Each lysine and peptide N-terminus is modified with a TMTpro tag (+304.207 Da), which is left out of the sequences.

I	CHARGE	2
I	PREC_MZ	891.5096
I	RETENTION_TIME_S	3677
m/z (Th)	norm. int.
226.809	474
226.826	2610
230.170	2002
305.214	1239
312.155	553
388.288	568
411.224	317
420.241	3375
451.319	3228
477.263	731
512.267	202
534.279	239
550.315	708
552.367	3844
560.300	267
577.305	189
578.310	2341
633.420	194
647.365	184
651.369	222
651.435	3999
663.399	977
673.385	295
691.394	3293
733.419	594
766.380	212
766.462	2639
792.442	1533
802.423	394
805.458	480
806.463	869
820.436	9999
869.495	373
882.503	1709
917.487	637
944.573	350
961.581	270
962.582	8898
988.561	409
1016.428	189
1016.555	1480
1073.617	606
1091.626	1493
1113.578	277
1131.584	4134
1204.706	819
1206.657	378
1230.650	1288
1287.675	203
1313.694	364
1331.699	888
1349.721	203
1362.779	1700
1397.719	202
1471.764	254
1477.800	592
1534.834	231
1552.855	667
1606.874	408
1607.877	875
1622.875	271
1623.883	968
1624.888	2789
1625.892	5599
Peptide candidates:
1. DGTLEPVDVTK (0.99)
Bond coverage: 10 of 10
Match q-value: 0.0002
Measured neutral mass: 1781.005 Da
Fragment annotation:
cleaved tag: 305.214
PVD internal: 312.155
PVDV internal: 411.224
b(1)+: 420.241
y(1)+: 451.319
b(2)+: 477.263
PVDVT internal: 512.267
a(3)+: 550.315
y(2)+: 552.367
b(3)-H2O+: 560.300
b(3)+: 578.310
y(3)-H2O+: 633.420
y(3)+: 651.435
a(4)+: 663.399
b(4)-H2O+: 673.385
b(4)+: 691.394
y(4)+: 766.462
a(5)+: 792.442
b(5)-H2O+: 802.423
b(5)+: 820.436
parent-H2O++: 882.503
b(6)+: 917.487
y(6)-H2O+: 944.573
y(6)+: 962.582
a(7)+: 988.561
b(7)+: 1016.555
y(7)-H2O+: 1073.617
y(7)+: 1091.626
b(8)-H2O+: 1113.578
b(8)+: 1131.584
y(8)+: 1204.706
b(9)+: 1230.650
b(10)-H2O+: 1313.694
b(10)+: 1331.699
y(10)+: 1362.779

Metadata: Sample origin: Bdellovibrio bacteriovorus HD100. Experimental condition: strain: HD100 and K-12 MG1655; material: cell pellet; genotype: wild type; medium: Ca/HEPES buffer. Enzyme: trypsin. The data come from Orbitrap Fusion Lumos.